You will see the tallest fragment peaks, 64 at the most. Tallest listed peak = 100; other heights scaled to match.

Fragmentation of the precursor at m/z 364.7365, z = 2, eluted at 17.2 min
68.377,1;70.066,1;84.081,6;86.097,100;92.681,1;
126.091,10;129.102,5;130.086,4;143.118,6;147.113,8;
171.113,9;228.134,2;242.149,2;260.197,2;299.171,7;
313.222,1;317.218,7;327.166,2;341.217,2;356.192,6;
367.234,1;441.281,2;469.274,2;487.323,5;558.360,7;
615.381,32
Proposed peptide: LGAK[+42.0106]GIK
Estimated probability: 70%
Other contenders: IGAK[+42.0106]GIK (prob. 20%)
These differ only by I and L, which have the same mass.
Fragment matches, assuming the first: 84.08: immonium K-NH3 | 86.10: immonium L/I | 126.09: immonium K(ac)-NH3 | 129.10: y(1)-H2O | 130.09: y(1)-NH3 | 143.12: a(2) | 147.11: y(1) | 171.11: b(2) | 228.13: int(K[+42.0106]G) | 242.15: b(3) | 260.20: y(2) | 299.17: int(GAK[+42.0106]) | 317.22: y(3) | 341.22: int(K[+42.0106]GI) | 356.19: int(GAK[+42.0106]G) | 441.28: a(5) | 469.27: b(5) | 487.32: y(4) | 558.36: y(5) | 615.38: y(6)

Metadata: Recorded for this sample: method: data-dependent acquisition. The enzyme used for digestion was trypsin. Ion dissociation was performed by HCD.